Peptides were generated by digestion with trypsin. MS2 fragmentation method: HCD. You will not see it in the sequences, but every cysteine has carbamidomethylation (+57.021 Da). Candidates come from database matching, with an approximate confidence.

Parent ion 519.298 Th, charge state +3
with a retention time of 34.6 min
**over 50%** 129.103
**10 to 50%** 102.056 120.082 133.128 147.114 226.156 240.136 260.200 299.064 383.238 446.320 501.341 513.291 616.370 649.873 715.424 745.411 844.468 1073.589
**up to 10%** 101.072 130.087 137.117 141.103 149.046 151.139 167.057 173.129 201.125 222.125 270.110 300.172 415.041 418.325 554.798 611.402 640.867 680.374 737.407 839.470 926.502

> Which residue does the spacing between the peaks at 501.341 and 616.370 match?
Gap 115.029: aspartate (D), residue mass 115.027.

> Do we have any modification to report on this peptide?
No modification to report.

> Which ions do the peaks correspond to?
immonium Q 101.072 | a1+ 102.056 | y1-H2O+ 129.103 | y1-NH3+ 130.087 | y1+ 147.114 | b2-H2O+ 240.136 | y2+ 260.200 | y5-NH3++ 300.172 | y4+ 501.341 | precursor-H2O+++ 513.291 | y5+ 616.370 | y11-H2O++ 640.867 | y11++ 649.873 | b6-H2O+ 680.374 | y6+ 745.411 | y9+ 1073.589

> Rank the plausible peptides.
EKPKTNIEDLQIK [99%]